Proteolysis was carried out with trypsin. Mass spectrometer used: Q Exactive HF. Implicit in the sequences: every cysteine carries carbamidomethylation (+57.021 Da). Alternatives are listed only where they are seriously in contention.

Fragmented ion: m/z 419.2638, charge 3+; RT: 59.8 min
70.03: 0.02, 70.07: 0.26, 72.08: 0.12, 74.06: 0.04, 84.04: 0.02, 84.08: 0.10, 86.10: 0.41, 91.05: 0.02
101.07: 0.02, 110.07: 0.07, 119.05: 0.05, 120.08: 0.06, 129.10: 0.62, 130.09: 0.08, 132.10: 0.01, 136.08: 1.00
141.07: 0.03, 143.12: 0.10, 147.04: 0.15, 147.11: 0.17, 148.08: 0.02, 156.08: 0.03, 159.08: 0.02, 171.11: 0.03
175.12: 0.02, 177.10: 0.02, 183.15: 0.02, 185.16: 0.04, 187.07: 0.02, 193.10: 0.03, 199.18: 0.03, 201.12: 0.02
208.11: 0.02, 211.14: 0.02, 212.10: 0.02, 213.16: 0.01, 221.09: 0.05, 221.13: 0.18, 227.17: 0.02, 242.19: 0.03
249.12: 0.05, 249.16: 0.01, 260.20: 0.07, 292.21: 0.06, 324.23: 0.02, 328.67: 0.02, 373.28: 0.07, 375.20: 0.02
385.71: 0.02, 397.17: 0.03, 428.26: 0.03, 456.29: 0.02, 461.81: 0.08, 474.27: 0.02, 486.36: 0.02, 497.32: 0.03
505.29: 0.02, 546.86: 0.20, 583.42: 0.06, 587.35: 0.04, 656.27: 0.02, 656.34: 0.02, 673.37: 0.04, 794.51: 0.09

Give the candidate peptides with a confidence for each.
YGIKPNPIIIK
Probability correct: 99%

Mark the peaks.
{"P immonium": 70.07, "y1++": 74.06, "K-NH3 immonium": 84.08, "L/I immonium": 86.10, "y1-H2O": 129.10, "y1-NH3": 130.09, "Y immonium": 136.08, "internal-GI-CO": 143.12, "y1": 147.11, "internal-GI": 171.11, "internal-PI-CO": 183.15, "a2": 193.10, "internal-II-CO": 199.18, "internal-PI": 211.14, "internal-PN": 212.10, "b2": 221.09, "internal-II": 227.17, "y2-H2O": 242.19, "y2": 260.20, "y5++": 292.21, "internal-PII": 324.23, "b6-NH3++": 328.67, "y3": 373.28, "b7++": 385.71, "y8++": 461.81, "y4": 486.36, "y10++": 546.86, "y5": 583.42, "b6-NH3": 656.34, "b6": 673.37, "y7": 794.51}

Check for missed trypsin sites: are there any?
Count: 0.